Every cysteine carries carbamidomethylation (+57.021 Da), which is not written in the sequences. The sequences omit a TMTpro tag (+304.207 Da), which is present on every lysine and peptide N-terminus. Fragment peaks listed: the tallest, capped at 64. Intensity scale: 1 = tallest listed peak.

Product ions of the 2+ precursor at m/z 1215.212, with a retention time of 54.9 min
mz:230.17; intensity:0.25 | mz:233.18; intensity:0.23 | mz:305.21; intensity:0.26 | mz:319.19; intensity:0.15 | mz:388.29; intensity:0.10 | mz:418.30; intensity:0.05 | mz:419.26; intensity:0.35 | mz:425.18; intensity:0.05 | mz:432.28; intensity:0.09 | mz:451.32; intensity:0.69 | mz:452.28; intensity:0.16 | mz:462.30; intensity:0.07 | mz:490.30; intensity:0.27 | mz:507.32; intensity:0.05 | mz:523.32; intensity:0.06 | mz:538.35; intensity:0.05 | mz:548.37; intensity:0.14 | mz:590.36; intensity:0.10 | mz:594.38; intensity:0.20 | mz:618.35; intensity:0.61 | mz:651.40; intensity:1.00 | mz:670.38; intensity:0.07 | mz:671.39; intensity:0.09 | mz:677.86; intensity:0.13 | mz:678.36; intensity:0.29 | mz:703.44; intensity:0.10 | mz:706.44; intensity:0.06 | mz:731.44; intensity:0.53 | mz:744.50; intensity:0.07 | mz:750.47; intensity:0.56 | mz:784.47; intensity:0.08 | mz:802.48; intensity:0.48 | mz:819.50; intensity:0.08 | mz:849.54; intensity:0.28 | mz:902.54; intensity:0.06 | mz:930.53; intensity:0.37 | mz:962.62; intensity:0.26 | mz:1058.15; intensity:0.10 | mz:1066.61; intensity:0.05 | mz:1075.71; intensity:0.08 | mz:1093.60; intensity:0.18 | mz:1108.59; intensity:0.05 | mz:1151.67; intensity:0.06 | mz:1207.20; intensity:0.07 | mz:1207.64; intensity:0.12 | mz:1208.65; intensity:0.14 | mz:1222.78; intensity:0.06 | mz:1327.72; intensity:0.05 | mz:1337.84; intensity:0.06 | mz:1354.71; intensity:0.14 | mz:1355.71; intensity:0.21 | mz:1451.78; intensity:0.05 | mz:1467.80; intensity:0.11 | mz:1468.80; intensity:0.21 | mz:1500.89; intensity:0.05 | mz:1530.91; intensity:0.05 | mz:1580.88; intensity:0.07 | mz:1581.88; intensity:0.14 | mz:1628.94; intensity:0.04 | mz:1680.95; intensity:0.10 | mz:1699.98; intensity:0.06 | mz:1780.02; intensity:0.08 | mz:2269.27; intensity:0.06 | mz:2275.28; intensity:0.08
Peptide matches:
1. NAQLAQYNFILVVGE(+14.02)K (highly likely)
Chemical formula: C100[13C]14H183N23[15N]4O30; Calculated monoisotopic mass: 2428.3975 Da; Bond coverage: 15 of 15; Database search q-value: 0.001; Measured neutral mass: 2428.409 Da
Interpreted peaks:
y1: 451.32
y2: 594.38
y3: 651.40
y4: 750.47
y5: 849.54
y6: 962.62
y7: 1075.71
y8: 1222.78
b1: 419.26
b2: 490.30
b3: 618.35
b4: 731.44
b5: 802.48
b6: 930.53
b7: 1093.60
b8: 1207.64
b9: 1354.71
b10: 1467.80
b11: 1580.88
b5-H2O: 784.47
a2: 462.30
a3: 590.36
a4: 703.44
a6: 902.54
internal-YNF: 425.18
intact tag: 305.21
b8 13C: 1208.65
b9 13C: 1355.71

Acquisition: Source organism: Homo sapiens. Conditions of this sample: material: cells; health: childhood B cell precursor acute lymphoblastic leukemia; extract: soluble protein after heat treatment; fraction: 56. Proteins were cut into peptides with trypsin. Which instrument and fragmentation? Q Exactive HF and HCD.